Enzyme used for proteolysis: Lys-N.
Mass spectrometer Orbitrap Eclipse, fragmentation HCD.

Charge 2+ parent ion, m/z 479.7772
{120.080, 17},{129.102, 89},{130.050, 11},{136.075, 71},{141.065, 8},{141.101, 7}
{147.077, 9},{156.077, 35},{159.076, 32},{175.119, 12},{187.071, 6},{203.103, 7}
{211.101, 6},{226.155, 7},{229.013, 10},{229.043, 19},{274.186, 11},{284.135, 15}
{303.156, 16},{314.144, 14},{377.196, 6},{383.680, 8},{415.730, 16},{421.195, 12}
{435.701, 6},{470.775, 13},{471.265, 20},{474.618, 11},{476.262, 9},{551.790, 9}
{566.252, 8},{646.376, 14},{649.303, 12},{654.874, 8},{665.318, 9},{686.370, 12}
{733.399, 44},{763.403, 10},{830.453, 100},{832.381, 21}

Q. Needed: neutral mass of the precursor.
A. In daltons, 957.540, from (m/z − 1.00728) × 2.

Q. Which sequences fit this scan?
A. KPSGLVMAR - 99%

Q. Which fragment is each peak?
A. 175.119 -> y1; 226.155 -> b2; 377.196 -> y3; 415.730 -> y8++; 470.775 -> p-H2O++; 471.265 -> p-NH3++; 476.262 -> y4; 646.376 -> y6; 733.399 -> y7; 830.453 -> y8

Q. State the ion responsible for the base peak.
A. m/z 830.453 = y8; the last 8 residues (PSGLVMAR), charge 1+.

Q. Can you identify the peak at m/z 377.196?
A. The ion at m/z 377.196 is y3, corresponding to the last 3 residues (MAR), charge 1+.